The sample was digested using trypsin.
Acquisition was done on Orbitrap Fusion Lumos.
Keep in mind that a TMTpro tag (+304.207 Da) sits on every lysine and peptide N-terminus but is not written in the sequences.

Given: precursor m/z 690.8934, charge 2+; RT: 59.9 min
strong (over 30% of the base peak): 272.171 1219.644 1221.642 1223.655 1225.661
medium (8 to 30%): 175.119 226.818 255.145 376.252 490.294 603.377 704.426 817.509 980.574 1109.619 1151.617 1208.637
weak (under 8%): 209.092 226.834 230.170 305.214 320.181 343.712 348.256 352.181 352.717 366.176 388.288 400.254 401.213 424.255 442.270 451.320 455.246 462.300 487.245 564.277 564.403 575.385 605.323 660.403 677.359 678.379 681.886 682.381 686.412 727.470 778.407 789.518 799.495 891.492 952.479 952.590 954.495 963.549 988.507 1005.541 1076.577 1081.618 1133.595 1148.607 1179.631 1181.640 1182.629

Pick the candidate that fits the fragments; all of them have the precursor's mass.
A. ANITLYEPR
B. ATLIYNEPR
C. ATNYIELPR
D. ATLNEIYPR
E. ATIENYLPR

Answer: A
b and y ions matched in the spectrum: 15 for A, 7 for B, 5 for C, 7 for D and 5 for E.

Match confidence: 99%
Assignments:
y1 175.119
y2-NH3 255.145
y2 272.171
tag ion 305.214
a1 348.256
b1 376.252
y3 401.213
a2 462.300
b2 490.294
y4 564.277
a3 575.385
b3 603.377
y5 677.359
prec-H2O(2+) 681.886
prec-NH3(2+) 682.381
b4-H2O 686.412
b4 704.426
y6 778.407
a5 789.518
b5-H2O 799.495
b5 817.509
y7 891.492
b6-NH3 963.549
b6 980.574
y8-NH3 988.507
y8 1005.541
a7 1081.618
b7 1109.619